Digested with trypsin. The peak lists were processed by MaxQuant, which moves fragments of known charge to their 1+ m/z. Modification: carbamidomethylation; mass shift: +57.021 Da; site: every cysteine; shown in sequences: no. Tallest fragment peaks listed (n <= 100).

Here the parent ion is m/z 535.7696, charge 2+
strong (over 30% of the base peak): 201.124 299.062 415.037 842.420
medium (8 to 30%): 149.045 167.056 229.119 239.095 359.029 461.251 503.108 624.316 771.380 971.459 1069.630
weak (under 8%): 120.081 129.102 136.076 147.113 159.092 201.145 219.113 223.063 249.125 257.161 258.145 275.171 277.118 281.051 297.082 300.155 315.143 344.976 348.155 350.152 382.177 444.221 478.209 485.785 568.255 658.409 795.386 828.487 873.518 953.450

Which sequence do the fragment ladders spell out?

The neutral mass is 1069.525 Da for the 2+ precursor at m/z 535.7696.

y series, read from the C-terminus, starting from water plus a proton (19.018):
y1 147.113: +128.095 = K
y2 275.171: +128.058 = Q
y3 461.251: +186.080 = W
y4 624.316: +163.065 = Y
y5 771.380: +147.064 = F
y6 842.420: +71.040 = A
y7 971.459: +129.039 = E
Between the last y ion and the whole peptide (MH+): 99.07 = V

The b ions, taken from the N-terminus, build up from a proton (1.007):
b2 229.119: +228.112 = a gap that could be D + L/I, or E + V, or M + P
b3 300.155: +71.036 = A

We match the spectrum to VEAFYWQK, calculated mass 1069.523 Da.

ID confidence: secure
Peak assignments:
m/z 120.081: imm. F
m/z 129.102: y1-H2O
m/z 136.076: imm. Y
m/z 147.113: y1
m/z 159.092: imm. W
m/z 201.124: a2
m/z 229.119: b2
m/z 257.161: y2-H2O
m/z 258.145: y2-NH3
m/z 275.171: y2
m/z 300.155: b3
m/z 348.155: int. EAF
m/z 382.177: int. AFY
m/z 444.221: y3-NH3
m/z 461.251: y3
m/z 478.209: int. YWQ
m/z 568.255: int. AFYW
m/z 624.316: y4
m/z 771.380: y5
m/z 842.420: y6
m/z 953.450: y7-H2O
m/z 971.459: y7